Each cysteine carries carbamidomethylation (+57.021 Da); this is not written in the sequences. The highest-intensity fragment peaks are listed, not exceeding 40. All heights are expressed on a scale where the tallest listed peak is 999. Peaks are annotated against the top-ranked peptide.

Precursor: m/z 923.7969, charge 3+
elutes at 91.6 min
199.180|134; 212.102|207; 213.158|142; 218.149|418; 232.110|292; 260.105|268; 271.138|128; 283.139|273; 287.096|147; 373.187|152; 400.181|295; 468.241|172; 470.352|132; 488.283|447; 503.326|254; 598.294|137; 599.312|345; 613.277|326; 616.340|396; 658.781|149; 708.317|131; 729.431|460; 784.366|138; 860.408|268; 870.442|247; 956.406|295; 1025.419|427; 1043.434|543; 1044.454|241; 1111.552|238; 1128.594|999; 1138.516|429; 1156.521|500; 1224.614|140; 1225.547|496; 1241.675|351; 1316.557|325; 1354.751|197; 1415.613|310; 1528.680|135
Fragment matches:
- 218.149: y2
- 488.283: y5
- 616.340: y6
- 729.431: y7
- 1128.594: y11
- 1241.675: y12
- 1354.751: y13
- 598.294: b5
- 784.366: b7
- 956.406: b9
- 1043.434: b10
- 1156.521: b11
- 1316.557: b12
- 658.781: b12++
- 1415.613: b13
- 708.317: b13++
- 1528.680: b14
- 599.312: y6-NH3
- 1111.552: y11-NH3
- 1025.419: b10-H2O
- 1138.516: b11-H2O
- 213.158: int VI
- 232.110: int CV-CO
- 260.105: int CV
- 271.138: int GNV
- 287.096: int GDN
- 373.187: int ICV
- 400.181: int LGDN
Candidate: LAEHFADGDSICVILGDNIIQGNVAK (prob. 0.99)
Modifications: only the fixed ones
Calculated mass: 2768.3803 Da
Share of listed intensity explained: 75%
Bonds covered: 13 of 25
Source protein: glucose-1-phosphate thymidylyltransferase (rffH, A0A0K2GG89)
Residues: 93-118
Order taken from the database: L1-F5, A6-D7, G8-D9, G16-I19, G22-V24, A25-K26

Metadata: Derived from Nitrospira moscoviensis. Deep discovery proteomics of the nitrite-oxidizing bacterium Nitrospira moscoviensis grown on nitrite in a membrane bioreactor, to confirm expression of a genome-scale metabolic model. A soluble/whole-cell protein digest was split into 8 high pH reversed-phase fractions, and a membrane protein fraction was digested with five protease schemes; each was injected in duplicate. The sample: run type: fraction series; strain: M-1; genome: NZ_CP011801.1; material: cells; medium: NOB mineral salts medium with nitrite; setting: membrane bioreactor, steady state; extract: soluble protein fraction, high pH reversed-phase fractionated; fraction: high pH fraction 6. Digest: trypsin. Acquisition was done on Q Exactive.